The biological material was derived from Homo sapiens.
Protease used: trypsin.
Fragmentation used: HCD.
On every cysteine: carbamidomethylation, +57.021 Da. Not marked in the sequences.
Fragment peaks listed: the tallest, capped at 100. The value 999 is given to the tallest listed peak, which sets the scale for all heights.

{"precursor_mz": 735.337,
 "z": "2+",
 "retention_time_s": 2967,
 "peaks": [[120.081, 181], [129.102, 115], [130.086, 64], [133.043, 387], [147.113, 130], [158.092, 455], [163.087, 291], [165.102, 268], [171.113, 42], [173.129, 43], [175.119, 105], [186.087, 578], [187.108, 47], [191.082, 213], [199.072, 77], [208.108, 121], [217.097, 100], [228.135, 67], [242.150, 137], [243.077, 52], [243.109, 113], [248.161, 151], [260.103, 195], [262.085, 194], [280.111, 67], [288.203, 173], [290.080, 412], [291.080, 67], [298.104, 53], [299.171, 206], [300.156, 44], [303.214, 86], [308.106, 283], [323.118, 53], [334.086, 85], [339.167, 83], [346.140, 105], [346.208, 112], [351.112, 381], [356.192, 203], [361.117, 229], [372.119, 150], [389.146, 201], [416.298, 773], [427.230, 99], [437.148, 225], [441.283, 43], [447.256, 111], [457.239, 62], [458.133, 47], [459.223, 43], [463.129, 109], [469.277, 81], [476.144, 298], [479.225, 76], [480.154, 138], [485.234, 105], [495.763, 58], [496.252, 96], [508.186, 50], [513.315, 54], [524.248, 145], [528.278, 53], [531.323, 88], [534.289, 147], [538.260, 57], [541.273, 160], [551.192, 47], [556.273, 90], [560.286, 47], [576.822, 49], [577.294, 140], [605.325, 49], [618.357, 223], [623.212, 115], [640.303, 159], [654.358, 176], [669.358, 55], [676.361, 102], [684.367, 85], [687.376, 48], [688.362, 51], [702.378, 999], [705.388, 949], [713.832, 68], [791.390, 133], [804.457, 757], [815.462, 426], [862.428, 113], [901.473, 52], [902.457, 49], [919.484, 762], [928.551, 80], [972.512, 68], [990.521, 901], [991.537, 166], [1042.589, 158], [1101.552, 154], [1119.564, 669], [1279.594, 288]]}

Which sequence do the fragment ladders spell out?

For precursor m/z 735.337 and charge 2+: neutral mass 1468.659 Da.

y ladder, starting at 19.018 for water plus a proton, read from the C-terminus:
y1 147.113: +128.095 = K
y2 303.214: +156.101 = R
y3 416.298: +113.084 = L/I
y4 531.323: +115.025 = D
y5 618.357: +87.034 = S
y6 705.388: +87.031 = S
y7 804.457: +99.069 = V
y8 919.484: +115.027 = D
y9 990.521: +71.037 = A
y10 1119.564: +129.043 = E
y11 1279.594: +160.030 = C(+57.02)
MH+ exceeds the last y ion by 190.07, corresponding to F with the terminal +43.01

b series read N-terminus first; origin at a proton (1.007):
b1 191.082: +190.075 = F with the terminal +43.01
b2 351.112: +160.030 = C(+57.02)
b3 480.154: +129.042 = E
b4 551.192: +71.038 = A

So the match is (+43.01)-FCEADVSSDLRK, and its mass works out to 1468.662 Da. Telling L from I takes more than these masses.

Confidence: 0.99
Assignments: 147.113 [y1], 303.214 [y2], 416.298 [y3], 531.323 [y4], 618.357 [y5], 705.388 [y6], 804.457 [y7], 919.484 [y8], 990.521 [y9], 495.763 [y9++], 1119.564 [y10], 560.286 [y10++], 1279.594 [y11], 640.303 [y11++], 191.082 [b1], 351.112 [b2], 480.154 [b3], 551.192 [b4], 129.102 [y1-H2O], 130.086 [y1-NH3], 513.315 [y4-H2O], 687.376 [y6-H2O], 688.362 [y6-NH3], 901.473 [y8-H2O], 902.457 [y8-NH3], 972.512 [y9-H2O], 1101.552 [y10-H2O], 163.087 [a1], 323.118 [a2], 187.108 [internal VS], 262.085 [internal CE-CO], 290.080 [internal CE], 361.117 [internal CEA], 476.144 [internal CEAD], 120.081 [Imm-F], 133.043 [Imm-C(cam)]